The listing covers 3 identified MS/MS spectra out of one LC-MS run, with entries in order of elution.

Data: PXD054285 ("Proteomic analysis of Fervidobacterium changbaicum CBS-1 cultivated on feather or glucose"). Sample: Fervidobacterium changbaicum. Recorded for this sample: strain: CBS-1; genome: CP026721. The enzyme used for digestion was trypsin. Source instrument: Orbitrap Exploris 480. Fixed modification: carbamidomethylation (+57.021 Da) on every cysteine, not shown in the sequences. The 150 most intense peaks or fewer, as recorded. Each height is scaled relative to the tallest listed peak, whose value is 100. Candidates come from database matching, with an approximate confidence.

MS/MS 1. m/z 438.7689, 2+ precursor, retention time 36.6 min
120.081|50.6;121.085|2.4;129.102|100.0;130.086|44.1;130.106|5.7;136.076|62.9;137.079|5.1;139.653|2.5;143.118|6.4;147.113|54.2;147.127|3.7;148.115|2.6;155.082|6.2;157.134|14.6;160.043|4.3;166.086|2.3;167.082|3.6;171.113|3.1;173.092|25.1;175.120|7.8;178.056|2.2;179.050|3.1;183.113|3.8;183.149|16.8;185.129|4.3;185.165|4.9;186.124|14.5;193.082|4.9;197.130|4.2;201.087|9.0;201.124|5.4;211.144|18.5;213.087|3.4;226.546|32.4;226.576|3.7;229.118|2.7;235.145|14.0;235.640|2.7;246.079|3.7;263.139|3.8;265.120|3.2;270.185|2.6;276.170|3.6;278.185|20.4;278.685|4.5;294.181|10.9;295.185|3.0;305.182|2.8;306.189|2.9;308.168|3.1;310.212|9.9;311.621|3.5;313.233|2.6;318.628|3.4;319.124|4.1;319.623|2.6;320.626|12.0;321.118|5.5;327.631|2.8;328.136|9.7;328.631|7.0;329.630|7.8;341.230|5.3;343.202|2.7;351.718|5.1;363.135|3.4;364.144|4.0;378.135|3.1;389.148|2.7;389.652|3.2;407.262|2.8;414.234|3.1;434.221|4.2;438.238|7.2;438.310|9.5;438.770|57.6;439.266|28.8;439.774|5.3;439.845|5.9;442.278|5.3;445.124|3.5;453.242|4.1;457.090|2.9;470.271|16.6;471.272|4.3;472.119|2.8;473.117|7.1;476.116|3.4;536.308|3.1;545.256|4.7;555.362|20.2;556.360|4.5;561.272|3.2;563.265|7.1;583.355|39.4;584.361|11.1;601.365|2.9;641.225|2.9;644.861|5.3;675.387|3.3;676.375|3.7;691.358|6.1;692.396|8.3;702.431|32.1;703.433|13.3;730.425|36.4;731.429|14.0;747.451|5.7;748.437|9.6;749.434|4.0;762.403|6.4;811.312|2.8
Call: ALRELFK
Estimated confidence: 95%
Molecular formula: C41H69N11O10
Source protein: LuxR family transcriptional regulator (CBS1_07530, A0ABX5QSV3)
Location: 281-287
Organism: Fervidobacterium changbaicum
Ions assigned: 129.102 y1-H2O; 438.770 precursor²⁺; 147.113 y1; 120.081 immonium F; 130.086 y1-NH3; 583.355 b5; 730.425 b6; 702.431 a6; 555.362 a5; 470.271 b4; 157.134 a2; 731.429 b6 iso1; 703.433 a6 iso1; 584.361 b5 iso1; 294.181 y2; 130.106 y1-H2O iso1; 341.230 b3; 442.278 a4; 471.272 b4 iso1; 185.129 b2; 453.242 b4-NH3; 276.170 y2-H2O; 675.387 y5-NH3; 536.308 y4; 295.185 y2 iso1; 407.262 y3; 235.640 b4²⁺; 313.233 a3; 148.115 y1 iso1; 121.085 immonium F iso1

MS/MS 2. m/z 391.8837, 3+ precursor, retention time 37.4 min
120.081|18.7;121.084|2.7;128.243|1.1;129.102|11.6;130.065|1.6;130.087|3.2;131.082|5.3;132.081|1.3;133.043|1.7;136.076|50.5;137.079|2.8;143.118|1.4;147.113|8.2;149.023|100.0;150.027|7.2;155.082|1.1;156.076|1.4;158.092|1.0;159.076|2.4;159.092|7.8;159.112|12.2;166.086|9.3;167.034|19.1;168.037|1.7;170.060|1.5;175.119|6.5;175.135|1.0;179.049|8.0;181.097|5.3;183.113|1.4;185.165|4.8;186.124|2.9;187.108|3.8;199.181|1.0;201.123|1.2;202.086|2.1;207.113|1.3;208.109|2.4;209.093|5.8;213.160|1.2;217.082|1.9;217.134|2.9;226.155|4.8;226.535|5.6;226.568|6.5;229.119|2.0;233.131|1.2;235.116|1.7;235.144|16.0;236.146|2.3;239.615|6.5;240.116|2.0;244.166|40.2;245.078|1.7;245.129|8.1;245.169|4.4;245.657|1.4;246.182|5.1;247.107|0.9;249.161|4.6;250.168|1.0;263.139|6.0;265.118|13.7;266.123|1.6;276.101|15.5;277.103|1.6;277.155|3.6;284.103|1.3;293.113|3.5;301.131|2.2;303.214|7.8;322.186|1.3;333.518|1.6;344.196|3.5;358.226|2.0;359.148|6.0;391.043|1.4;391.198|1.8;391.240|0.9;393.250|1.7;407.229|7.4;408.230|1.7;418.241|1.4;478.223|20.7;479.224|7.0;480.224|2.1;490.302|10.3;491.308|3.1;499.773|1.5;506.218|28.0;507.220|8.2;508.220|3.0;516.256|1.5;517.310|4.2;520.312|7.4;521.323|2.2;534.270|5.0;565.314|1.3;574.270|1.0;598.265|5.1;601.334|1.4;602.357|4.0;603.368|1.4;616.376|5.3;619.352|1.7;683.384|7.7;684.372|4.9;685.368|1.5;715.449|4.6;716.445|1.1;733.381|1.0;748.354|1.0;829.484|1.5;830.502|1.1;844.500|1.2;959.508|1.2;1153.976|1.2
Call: GTWNVVVDKR
Estimated confidence: 90%
Molecular formula: C52H84N16O15
Source protein: pullulanase (pulA, A0ABX5QSC7)
Location: 812-821
Organism: Fervidobacterium changbaicum
Ions assigned: 303.214 y2; 159.092 immonium W; 175.119 y1; 616.376 y5; 131.082 a2; 715.449 y6; 517.310 y4; 159.076 b2; 358.226 y6²⁺; 829.484 y7; 499.773 y8-NH3²⁺; 418.241 y3; 158.092 y1-NH3

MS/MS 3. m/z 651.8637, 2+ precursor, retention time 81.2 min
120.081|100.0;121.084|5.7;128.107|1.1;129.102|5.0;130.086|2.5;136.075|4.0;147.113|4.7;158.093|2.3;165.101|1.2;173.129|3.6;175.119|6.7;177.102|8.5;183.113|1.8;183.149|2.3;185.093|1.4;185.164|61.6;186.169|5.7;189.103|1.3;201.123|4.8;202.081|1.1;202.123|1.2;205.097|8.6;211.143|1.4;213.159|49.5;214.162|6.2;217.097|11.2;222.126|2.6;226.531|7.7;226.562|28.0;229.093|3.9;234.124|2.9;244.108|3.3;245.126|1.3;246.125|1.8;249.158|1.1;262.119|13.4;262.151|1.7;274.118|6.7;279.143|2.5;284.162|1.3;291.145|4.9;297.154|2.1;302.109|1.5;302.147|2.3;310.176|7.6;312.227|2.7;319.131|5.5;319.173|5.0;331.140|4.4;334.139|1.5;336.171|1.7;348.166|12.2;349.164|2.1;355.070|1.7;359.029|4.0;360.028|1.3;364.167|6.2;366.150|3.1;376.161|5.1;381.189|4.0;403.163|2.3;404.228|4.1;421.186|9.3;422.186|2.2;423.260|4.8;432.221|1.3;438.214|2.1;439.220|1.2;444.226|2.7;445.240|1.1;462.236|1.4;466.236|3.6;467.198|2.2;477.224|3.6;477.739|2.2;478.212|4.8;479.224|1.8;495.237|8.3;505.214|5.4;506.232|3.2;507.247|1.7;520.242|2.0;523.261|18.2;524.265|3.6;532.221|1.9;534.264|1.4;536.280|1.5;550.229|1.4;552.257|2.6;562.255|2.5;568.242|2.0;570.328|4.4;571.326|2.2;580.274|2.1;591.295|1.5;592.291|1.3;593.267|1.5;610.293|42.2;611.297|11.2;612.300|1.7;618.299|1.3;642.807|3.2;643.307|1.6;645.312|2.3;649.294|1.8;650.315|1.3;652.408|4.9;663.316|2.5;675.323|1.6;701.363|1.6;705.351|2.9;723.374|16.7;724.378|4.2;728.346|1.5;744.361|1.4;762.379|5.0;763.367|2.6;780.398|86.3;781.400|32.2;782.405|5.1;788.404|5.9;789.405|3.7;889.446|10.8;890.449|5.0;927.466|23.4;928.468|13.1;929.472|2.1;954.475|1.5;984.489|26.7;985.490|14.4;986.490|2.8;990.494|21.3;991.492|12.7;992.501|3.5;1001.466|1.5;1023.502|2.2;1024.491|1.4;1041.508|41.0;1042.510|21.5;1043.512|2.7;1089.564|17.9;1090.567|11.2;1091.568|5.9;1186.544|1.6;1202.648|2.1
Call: VLVTTSMFLYK via the M+1 peak
Estimated confidence: 99%
Molecular formula: C62H100N12O16S
Source protein: Reverse gyrase (rgy, A0ABX5QV74)
Location: 176-186
Organism: Fervidobacterium changbaicum
Ions assigned: 120.081 immonium F; 185.164 a2; 213.159 b2; 990.494 y8; 1089.564 y9; 991.492 y8 iso1; 1090.567 y9 iso1; 889.446 y7; 310.176 y2; 214.162 b2 iso1; 788.404 y6; 1091.568 y9 iso2; 121.084 immonium F iso1; 186.169 a2 iso1; 890.449 y7 iso1; 129.102 y1-H2O; 423.260 y3; 147.113 y1; 570.328 y4; 136.075 immonium Y; 789.405 y6 iso1; 992.501 y8 iso2; 366.150 internal-SMF; 312.227 b3; 130.086 y1-NH3; 571.326 y4 iso1; 467.198 internal-TSMF; 1202.648 y10; 701.363 y5; 536.280 y9-H2O²⁺